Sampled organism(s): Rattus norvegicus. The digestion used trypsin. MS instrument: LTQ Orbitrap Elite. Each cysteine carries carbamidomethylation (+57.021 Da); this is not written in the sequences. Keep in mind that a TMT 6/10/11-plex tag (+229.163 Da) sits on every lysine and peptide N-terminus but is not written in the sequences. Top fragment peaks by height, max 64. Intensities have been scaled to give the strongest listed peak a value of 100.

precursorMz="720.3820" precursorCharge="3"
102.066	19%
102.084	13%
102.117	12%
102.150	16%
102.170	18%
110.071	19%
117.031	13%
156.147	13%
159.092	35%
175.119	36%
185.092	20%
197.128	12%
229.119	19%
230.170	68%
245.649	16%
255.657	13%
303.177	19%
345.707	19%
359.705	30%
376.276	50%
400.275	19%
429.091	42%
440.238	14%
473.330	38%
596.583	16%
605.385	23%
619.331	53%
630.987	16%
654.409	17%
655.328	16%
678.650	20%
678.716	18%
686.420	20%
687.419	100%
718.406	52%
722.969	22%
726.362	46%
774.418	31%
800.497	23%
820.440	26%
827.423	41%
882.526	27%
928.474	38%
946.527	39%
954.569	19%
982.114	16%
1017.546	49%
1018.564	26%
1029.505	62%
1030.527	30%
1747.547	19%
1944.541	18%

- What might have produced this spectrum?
  IM[Oxidation]EVIDAITTTAQSHQR
Estimated confidence: secure
Also possible: none close

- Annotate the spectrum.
  intact tag 230.170; y9 1029.505; b3 619.331; b4 718.406; b7 1017.546; y6 726.362; y7 827.423; b6 946.527; y8 928.474; y1 175.119; immonium H 110.071; y2 303.177; y5 655.328; y3 440.238

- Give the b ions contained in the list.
  b3, b4, b6 and b7.

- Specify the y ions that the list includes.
  y1, y2, y3, y5, y6, y7, y8 and y9.

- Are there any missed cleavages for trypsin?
  None present.